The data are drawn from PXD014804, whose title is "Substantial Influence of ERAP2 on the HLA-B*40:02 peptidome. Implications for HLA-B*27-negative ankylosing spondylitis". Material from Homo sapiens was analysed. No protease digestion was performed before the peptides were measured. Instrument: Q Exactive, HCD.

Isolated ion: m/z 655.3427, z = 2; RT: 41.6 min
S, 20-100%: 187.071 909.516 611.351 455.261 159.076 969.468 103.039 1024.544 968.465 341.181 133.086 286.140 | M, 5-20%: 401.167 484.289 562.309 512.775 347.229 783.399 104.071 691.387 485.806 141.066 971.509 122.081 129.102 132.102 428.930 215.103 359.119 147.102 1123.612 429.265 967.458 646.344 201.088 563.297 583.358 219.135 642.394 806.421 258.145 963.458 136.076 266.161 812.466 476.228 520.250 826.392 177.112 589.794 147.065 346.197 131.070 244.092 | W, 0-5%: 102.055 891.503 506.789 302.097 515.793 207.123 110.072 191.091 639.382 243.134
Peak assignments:
| m/z | ion |
|---|---|
| 187.071 | b2 |
| 909.516 | y8 |
| 455.261 | y8^2 |
| 159.076 | a2 |
| 1024.544 | y9 |
| 286.140 | b3 |
| 401.167 | b4 |
| 484.289 | y4 |
| 562.309 | y10^2 |
| 512.775 | y9^2 |
| 347.229 | y3 |
| 691.387 | int PTQVHK |
| 132.102 | y1 |
| 215.103 | int VD |
| 1123.612 | y10 |
| 563.297 | int PTQVH |
| 583.358 | y5 |
| 219.135 | y2 |
| 258.145 | a3 |
| 963.458 | b9 |
| 266.161 | int HK |
| 812.466 | y7 |
| 826.392 | b8 |
| 589.794 | b11^2 |
| 102.055 | Imm-E |
| 891.503 | y8-18 |
| 110.072 | Imm-H |
ID: GEVDPTQVHKSL
Confidence in the match: 0.99
Theoretical neutral mass: 1308.6674 Da | Mass error: +2.6 ppm | Intensity explained: 54% | Cleavages seen: 9 of 11 | Precursor neutral mass: 1308.671 Da